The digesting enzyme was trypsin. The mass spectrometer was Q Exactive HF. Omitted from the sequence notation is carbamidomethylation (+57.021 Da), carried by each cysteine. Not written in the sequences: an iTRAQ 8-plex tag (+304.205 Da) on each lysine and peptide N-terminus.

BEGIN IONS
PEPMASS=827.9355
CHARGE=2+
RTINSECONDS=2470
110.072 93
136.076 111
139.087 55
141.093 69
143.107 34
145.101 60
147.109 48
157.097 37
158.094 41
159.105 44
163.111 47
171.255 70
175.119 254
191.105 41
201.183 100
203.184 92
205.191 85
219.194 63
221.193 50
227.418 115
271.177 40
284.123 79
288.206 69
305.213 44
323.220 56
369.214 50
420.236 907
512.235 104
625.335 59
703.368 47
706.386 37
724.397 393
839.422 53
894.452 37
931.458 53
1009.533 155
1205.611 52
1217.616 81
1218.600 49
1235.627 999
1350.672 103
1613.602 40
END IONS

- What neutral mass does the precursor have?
  Computed: 1653.856 Da. Method: (m/z − 1.00728) × 2.

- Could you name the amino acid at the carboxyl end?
  The residue is arginine (R).

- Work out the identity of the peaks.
  y1 +R = 175.119 | y2 +L = 288.206 | y5 +SYS = 625.335 | y6 +V = 724.397 | y7 +D = 839.422 | y9 +GL = 1009.533 | y11 +PE = 1235.627 | b1 +D = 420.236 | b4 +PEG = 703.368 | b6 +LD = 931.458 | y1-NH3 = 158.094 | y2-NH3 = 271.177 | y6-H2O = 706.386 | y11-H2O = 1217.616 | y11-NH3 = 1218.600 | int. PEG = 284.123 | int. PEGLD = 512.235 | Y immonium = 136.076 | intact tag = 305.213

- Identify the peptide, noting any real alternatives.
  DPEGLDVSYSLR, 99%

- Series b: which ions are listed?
  b1, b4 and b6.

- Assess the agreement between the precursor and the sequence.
  Using the theoretical m/z of 827.9331, one obtains an error of +2.9 ppm.

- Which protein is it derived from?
  Cadherin-17 (CDH17, A0A452ECK4), residues 592 to 603 (other genes whose proteins hold it: 1).

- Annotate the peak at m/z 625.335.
  What appears at m/z 625.335 is y5, namely the last 5 residues (SYSLR), charge 1+.